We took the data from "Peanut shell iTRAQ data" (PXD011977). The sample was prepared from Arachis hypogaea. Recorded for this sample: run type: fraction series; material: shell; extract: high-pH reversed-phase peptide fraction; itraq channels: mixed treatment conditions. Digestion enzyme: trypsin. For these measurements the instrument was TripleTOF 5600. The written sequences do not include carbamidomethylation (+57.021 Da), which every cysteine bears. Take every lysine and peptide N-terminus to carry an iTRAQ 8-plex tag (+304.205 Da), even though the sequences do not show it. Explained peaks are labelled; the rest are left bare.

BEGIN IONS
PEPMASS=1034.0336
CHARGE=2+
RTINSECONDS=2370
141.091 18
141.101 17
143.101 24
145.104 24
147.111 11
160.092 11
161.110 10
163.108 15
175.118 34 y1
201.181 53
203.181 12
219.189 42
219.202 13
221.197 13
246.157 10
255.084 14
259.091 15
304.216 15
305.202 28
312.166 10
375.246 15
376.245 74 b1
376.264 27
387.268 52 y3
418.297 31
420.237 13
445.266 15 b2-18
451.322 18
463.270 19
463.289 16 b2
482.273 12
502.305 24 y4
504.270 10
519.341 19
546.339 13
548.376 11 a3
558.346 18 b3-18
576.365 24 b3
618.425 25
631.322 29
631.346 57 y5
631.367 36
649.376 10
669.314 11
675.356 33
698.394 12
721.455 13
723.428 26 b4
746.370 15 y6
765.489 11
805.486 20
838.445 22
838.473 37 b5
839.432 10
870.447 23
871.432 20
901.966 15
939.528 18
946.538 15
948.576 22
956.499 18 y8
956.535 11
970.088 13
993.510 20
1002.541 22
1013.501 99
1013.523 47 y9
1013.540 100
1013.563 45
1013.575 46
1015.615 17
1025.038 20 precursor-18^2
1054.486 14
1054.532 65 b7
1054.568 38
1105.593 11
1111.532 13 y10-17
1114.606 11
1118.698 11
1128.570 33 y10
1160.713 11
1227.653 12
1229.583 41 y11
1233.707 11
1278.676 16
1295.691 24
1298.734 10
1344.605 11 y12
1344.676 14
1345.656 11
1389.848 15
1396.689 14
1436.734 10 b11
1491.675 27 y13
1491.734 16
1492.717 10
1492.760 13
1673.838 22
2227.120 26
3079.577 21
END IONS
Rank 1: ASLFDTDGPIDEDVLR, probability 0.99
Mods: only the fixed ones; Elemental formula: C83[13C]7H143N22[15N]O32; Calculated monoisotopic mass: 2066.0475 Da; Matched intensity: 30%; Order not shown by the fragments: P9-I10, V14-L15